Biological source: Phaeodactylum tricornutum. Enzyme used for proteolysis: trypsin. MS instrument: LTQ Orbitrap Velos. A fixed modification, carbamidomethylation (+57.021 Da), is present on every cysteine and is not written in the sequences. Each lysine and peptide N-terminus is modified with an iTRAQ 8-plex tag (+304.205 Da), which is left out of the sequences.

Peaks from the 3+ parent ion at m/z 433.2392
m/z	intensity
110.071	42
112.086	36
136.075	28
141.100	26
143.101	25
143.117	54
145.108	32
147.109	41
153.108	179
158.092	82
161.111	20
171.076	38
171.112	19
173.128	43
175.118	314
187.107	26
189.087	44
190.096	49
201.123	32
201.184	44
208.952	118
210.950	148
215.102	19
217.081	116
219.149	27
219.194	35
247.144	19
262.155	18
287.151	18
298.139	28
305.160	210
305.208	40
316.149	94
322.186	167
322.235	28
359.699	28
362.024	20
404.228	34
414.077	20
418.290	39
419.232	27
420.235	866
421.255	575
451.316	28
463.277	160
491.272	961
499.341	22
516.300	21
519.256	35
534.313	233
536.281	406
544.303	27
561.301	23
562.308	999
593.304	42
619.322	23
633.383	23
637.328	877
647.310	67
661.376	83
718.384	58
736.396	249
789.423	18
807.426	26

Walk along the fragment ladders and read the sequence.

Converting the precursor at m/z 433.2392 (3+) to neutral mass gives 1296.696 Da.

y series from the C-terminal end, starting value H2O + H+ (19.018):
y1 175.118: +156.100 = R
y2 322.186: +147.068 = F
y3 421.255: +99.069 = V
y4 536.281: +115.026 = D
y5 637.328: +101.047 = T
y6 736.396: +99.068 = V
y7 807.426: +71.030 = A
From: last y ion; to: whole peptide (MH+); difference: 490.28 = a gap that could be W, or A + D, or E + G, after taking off the terminal +304.21

The b series is read from the N-terminus and starts from a proton (1.007):
b1 420.235: +419.228 = D with the terminal +304.21
b2 491.272: +71.037 = A
b3 562.308: +71.036 = A
b4 661.376: +99.068 = V

The peptide DAAVTDVFR is the match, with a theoretical mass of 1296.698 Da.

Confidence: 99%
Annotated peaks: 112.086 -> imm R-NH3 | 143.117 -> int AV-CO | 158.092 -> y_1-NH3 | 171.112 -> int AV | 173.128 -> int VT-CO | 175.118 -> y_1 | 187.107 -> int DV-CO | 189.087 -> int TD-CO | 201.123 -> int VT | 215.102 -> int DV | 217.081 -> int TD | 219.149 -> int VF-CO | 247.144 -> int VF | 298.139 -> int VTD-H2O | 305.160 -> y_2-NH3 | 316.149 -> int VTD | 322.186 -> y_2 | 359.699 -> y_6-H2O(2+) | 404.228 -> y_7(2+) | 420.235 -> b_1 | 421.255 -> y_3 | 463.277 -> a_2 | 491.272 -> b_2 | 519.256 -> y_4-NH3 | 534.313 -> a_3 | 536.281 -> y_4 | 544.303 -> b_3-H2O | 562.308 -> b_3 | 619.322 -> y_5-H2O | 633.383 -> a_4 | 637.328 -> y_5 | 661.376 -> b_4 | 718.384 -> y_6-H2O | 736.396 -> y_6 | 789.423 -> y_7-H2O | 807.426 -> y_7